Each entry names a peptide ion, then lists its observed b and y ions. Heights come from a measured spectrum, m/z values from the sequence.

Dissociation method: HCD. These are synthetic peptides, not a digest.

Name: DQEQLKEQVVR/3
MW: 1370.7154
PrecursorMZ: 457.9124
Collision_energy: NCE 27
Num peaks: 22
175.119 113 y1
187.132 7 y3^2
244.093 367 b2
251.161 12 y4^2
274.187 159 y2
315.682 10 y5^2
373.135 70 b3
373.256 186 y3
379.730 317 y6^2
436.211 12 b7^2
436.272 329 y7^2
500.301 233 y8^2
501.194 31 b4
501.314 204 y4
549.775 6 b9^2
564.822 999 y9^2
614.278 20 b5
628.852 19 y10^2
630.357 336 y5
758.452 134 y6
871.536 76 y7
999.474 4 b8

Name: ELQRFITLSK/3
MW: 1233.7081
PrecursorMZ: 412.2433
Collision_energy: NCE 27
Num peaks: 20
147.113 176 y1
174.118 6 y3^2
224.642 42 y4^2
234.145 703 y2
243.134 14 b2
281.184 5 y5^2
337.685 7 b5^2
347.229 215 y3
394.227 4 b6^2
432.769 338 y7^2
448.277 999 y4
496.798 406 y8^2
501.293 8 b8^2
527.294 25 b4
553.340 85 y9^2
561.361 131 y5
674.362 42 b5
708.429 31 y6
787.446 10 b6
888.494 4 b7

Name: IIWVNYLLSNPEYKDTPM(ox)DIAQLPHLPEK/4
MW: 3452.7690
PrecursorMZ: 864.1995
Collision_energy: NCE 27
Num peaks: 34
147.113 230 y1
187.108 78 y3^2
227.175 954 b2
360.706 87 y6^2
373.208 741 y3
413.255 772 b3
486.292 218 y4
512.323 207 b4
573.338 121 y10^2
626.366 131 b5
720.404 957 y6
746.709 413 y19^3
752.895 555 y13^2
784.723 438 y20^3
789.429 472 b6
803.419 303 y14^2
813.734 360 y21^3
851.428 439 y22^3
867.467 137 b14^2
889.123 355 y23^3
902.513 205 b7
924.980 210 y16^2
924.980 210 b15^2
961.547 282 y8
975.504 157 b16^2
981.492 399 y25^3
1006.512 279 y17^2
1014.514 354 y26^3
1032.584 461 y9
1119.559 999 y19^2
1176.581 350 y20^2
1220.097 324 y21^2
1276.639 304 y22^2
1414.712 154 y24^2

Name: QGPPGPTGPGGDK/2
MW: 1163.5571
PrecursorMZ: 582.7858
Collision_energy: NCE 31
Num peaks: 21
147.113 426 y1
186.087 97 b2
262.140 60 y2
283.140 882 b3
319.161 76 y3
364.682 80 y8^2
380.193 71 b4
393.193 61 y9^2
437.214 87 b5
441.719 373 y10^2
473.235 299 y5
490.246 121 y11^2
530.257 566 y6
534.267 373 b6
631.305 123 y7
635.315 96 b7
692.336 85 b8
728.357 387 y8
785.379 322 y9
882.432 999 y10
1018.459 135 b12